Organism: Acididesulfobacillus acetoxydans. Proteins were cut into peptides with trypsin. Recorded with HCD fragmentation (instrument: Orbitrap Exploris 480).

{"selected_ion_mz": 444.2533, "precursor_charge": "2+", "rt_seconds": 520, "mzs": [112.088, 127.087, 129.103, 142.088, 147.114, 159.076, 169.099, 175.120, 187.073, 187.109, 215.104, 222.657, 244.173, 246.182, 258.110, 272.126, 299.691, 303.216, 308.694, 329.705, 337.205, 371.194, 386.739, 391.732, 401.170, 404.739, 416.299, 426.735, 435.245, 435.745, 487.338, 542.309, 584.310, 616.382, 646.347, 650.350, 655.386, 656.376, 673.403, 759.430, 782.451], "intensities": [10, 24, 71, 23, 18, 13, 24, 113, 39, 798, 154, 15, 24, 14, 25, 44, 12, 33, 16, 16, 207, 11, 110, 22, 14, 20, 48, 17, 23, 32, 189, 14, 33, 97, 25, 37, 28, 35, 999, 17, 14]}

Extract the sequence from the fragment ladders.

The precursor at m/z 444.2533 with charge 2+ has a neutral mass of 886.492 Da.

y ladder from the C-terminus, baseline water + proton = 19.018:
y1 175.120: +156.102 = R
y2 303.216: +128.096 = K
y3 416.299: +113.083 = L/I
y4 487.338: +71.039 = A
y5 616.382: +129.044 = E
y6 673.403: +57.021 = G
Spacing between the final y ion and MH+: 214.10 = a gap (could be D + V, in either order)

The b ions, taken from the N-terminus, build up from a proton (1.007):
b2 215.104: +214.097 = a gap (could be D + V, in either order)
b3 272.126: +57.022 = G
b4 401.170: +129.044 = E

Sequence with mass gaps: <gap 214.097>GEALKR. I and L are not distinguished.

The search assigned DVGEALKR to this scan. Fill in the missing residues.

214.097 Da is DV, whose residues add up to 214.095.
The whole peptide comes to 886.487 Da, against 886.492 measured.

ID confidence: 99%
Assignments: 175.120: y1 | 303.216: y2 | 416.299: y3 | 487.338: y4 | 244.173: y4++ | 616.382: y5 | 308.694: y5++ | 673.403: y6 | 337.205: y6++ | 386.739: y7++ | 215.104: b2 | 272.126: b3 | 401.170: b4 | 299.691: y5-H2O++ | 655.386: y6-H2O | 656.376: y6-NH3 | 187.109: a2 | 435.245: precursor-H2O++ | 435.745: precursor-NH3++ | 159.076: GE-CO internal | 187.073: GE internal | 258.110: GEA internal | 371.194: GEAL internal | 112.088: imm R-NH3